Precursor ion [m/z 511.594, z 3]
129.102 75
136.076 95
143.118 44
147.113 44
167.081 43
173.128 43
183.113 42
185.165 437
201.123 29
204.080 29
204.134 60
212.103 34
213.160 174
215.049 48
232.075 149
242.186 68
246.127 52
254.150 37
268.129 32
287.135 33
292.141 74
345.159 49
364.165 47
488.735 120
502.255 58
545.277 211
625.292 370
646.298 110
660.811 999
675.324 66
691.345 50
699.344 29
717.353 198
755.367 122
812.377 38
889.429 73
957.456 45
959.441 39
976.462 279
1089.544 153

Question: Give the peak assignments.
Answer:
mz,ion
147.113,y1
204.134,y2
364.165,y3
646.298,y6
889.429,y8
976.462,y9
488.735,y9²⁺
1089.544,y10
545.277,y10²⁺
625.292,y11²⁺
660.811,y12²⁺
717.353,y13²⁺
213.160,b2
129.102,y1-H2O
959.441,y9-NH3
185.165,a2
173.128,internal IS-CO
183.113,internal IS-H2O
201.123,internal IS
204.080,internal AC[Carbamidomethyl]-CO
232.075,internal AC[Carbamidomethyl]
345.159,internal LAC[Carbamidomethyl]

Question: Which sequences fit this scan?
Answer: {"VLAC[Carbamidomethyl]ISSRPGQC[Carbamidomethyl]GK": "99%"}

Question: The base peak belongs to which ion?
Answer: The identity of the m/z 660.811 peak is y12²⁺: the last 12 residues (ACISSRPGQCGK), charge 2+.

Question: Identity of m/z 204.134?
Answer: That peak, m/z 204.134, is y2: the last 2 residues (GK), charge 1+.

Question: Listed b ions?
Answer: b2.

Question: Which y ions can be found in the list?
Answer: y1, y2, y3, y6, y8, y9, y10, y11, y12 and y13.